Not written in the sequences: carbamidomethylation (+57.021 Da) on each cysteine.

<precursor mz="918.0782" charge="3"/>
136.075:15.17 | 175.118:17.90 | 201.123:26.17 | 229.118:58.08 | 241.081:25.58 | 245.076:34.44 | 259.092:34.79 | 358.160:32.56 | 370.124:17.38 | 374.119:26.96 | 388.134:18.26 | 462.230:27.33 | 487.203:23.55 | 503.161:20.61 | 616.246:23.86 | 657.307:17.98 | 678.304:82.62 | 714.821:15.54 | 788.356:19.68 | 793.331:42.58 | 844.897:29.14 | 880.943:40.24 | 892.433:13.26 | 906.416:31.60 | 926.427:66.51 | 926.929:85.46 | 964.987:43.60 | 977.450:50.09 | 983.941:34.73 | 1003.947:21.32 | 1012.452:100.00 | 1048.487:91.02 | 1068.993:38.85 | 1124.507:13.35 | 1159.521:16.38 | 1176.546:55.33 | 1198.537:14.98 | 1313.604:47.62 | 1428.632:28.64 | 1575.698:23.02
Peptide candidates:
- LDEEELGN[+0.9840]YLFDHQAALDSEGTER (98%)
PTMs: deamidation on N8
Molecular formula: C117H174N30O47
Calculated monoisotopic mass: 2751.2148 Da
Precursor mass error: -0.7 ppm
Explained intensity: 92%
Neutral mass: 2751.213 Da
Stretches of unproven order: L1-D2, S19-E20, G21-E23
Ion assignments: 1012.452 (y18++), 1048.487 (y10+), 926.929 (y16++ isotope), 678.304 (y6+), 926.427 (y16++), 229.118 (b2+), 1176.546 (y11+), 977.450 (y9+), 1313.604 (y12+), 793.331 (y7+), 1068.993 (y19++), 259.092 (EE internal), 983.941 (y17++), 245.076 (DE internal), 358.160 (b3+), 906.416 (y8+), 844.897 (y15++), 1428.632 (y13+), 462.230 (y4+), 374.119 (DEE internal), 201.123 (a2+), 241.081 (EE-H2O internal), 616.246 (b5+), 487.203 (b4+), 1575.698 (y14+), 1003.947 (y18-NH3++), 503.161 (DEEE internal), 788.356 (y14++), 388.134 (EEE internal), 657.307 (y12++), 175.118 (y1+), 370.124 (EEE-H2O internal), 1159.521 (b10-H2O+), 714.821 (y13++), 136.075 (imm Y), 1124.507 (y20-H2O++)

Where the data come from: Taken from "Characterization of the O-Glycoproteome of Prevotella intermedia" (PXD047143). The sample was prepared from Prevotella intermedia ATCC 25611 = DSM 20706. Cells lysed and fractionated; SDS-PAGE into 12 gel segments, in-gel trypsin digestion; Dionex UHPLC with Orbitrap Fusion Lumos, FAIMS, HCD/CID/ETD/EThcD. Sample conditions: strain: ATCC 25611. Enzyme used for proteolysis: trypsin. MS used: Orbitrap Fusion Lumos.